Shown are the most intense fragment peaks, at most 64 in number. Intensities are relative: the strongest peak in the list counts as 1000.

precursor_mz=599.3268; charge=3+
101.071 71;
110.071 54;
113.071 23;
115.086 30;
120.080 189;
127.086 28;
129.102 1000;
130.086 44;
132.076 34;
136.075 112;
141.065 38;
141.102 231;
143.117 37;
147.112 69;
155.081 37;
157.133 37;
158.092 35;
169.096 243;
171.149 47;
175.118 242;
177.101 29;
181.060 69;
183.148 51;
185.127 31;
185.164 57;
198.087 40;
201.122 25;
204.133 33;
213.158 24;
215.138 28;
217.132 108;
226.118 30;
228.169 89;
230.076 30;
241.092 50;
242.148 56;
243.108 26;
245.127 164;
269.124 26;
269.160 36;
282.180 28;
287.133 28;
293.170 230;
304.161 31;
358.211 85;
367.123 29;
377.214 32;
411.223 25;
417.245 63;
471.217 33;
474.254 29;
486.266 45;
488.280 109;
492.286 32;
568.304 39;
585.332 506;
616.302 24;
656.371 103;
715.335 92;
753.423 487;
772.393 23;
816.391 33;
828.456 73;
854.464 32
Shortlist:
1) VKPFLQNDTPAPAIER 0.98
Mods: none
Molecular formula: C81H130N22O24
Calculated monoisotopic mass: 1794.9628 Da
Intensity explained: 45%
Bond coverage: 9 of 15
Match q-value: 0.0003
Measured neutral mass: 1794.959 Da
Residues the ladder does not order: V1-K2, P3-D8
Fragment ions:
y_5+ 585.332
y_7+ 753.423
y_1+ 175.118
y_5++ 293.170
imm F 120.080
y_4+ 488.280
y_6+ 656.371
int. PFLQND 715.335
b_2+ 228.169
int. PFL 358.211
imm Q 101.071
y_3+ 417.245
int. PFLQ 486.266
y_5-NH3+ 568.304
y_1-NH3+ 158.092
int. LQND 471.217
y_8+ 854.464
y_7++ 377.214
y_2+ 304.161
int. PAI 282.180
y_2-NH3+ 287.133
int. PAIE 411.223

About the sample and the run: enzyme=trypsin. Recorded with HCD fragmentation (instrument: Q Exactive HF).